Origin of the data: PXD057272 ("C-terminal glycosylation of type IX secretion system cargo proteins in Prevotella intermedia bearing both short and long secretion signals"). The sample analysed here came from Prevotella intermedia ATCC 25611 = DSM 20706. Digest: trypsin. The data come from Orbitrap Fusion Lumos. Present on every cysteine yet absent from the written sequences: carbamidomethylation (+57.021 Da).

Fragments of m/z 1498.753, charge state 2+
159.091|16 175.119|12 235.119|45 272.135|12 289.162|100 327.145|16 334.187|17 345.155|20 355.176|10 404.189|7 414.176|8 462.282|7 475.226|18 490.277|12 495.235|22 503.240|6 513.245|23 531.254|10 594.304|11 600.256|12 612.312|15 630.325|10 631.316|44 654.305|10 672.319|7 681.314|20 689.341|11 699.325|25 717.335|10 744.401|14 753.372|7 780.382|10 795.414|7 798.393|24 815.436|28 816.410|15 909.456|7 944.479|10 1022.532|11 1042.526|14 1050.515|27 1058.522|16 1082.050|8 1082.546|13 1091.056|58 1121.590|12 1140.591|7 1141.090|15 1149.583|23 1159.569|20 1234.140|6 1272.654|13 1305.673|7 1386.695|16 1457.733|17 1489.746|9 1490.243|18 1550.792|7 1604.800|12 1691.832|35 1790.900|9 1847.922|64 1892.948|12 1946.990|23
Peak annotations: 289.162 = y(2); 1847.922 = y(18); 1091.056 = y(21)(2+); 235.119 = int(PH); 631.316 = y(6); 1691.832 = y(16); 815.436 = y(8); 1050.515 = b(9); 699.325 = b(6)-18; 798.393 = b(7)-18; 1946.990 = y(19); 1149.583 = b(10); 345.155 = b(3); 1159.569 = y(11); 475.226 = y(4); 1490.243 = parent-17(2+); 334.187 = int(VPH); 1457.733 = y(14); 159.091 = immonium W; 1386.695 = y(13); 327.145 = b(3)-18; 1058.522 = y(10); 1141.090 = y(22)(2+) M+1; 816.410 = b(7); 1042.526 = y(20)(2+); 744.401 = y(7); 1272.654 = y(12); 1082.546 = y(21)-18(2+) M+1; 1604.800 = y(15); 600.256 = b(5)-18; 175.119 = y(1); 1121.590 = a(10); 272.135 = y(2)-17; 490.277 = int(PHVGV); 689.341 = a(6); 944.479 = y(9); 717.335 = b(6); 1790.900 = y(17); 1489.746 = parent-18(2+); 1082.050 = y(21)-18(2+); 1305.673 = b(12); 404.189 = y(3); 1140.591 = y(22)(2+)
Possible sequences:
* WGTWSVVPHVGVSFANLTNEAIGVADNR, probability 99%
Calculated mass: 2995.4941 Da; Residues the ladder does not order: W1-T3, W4-V6, G23-V24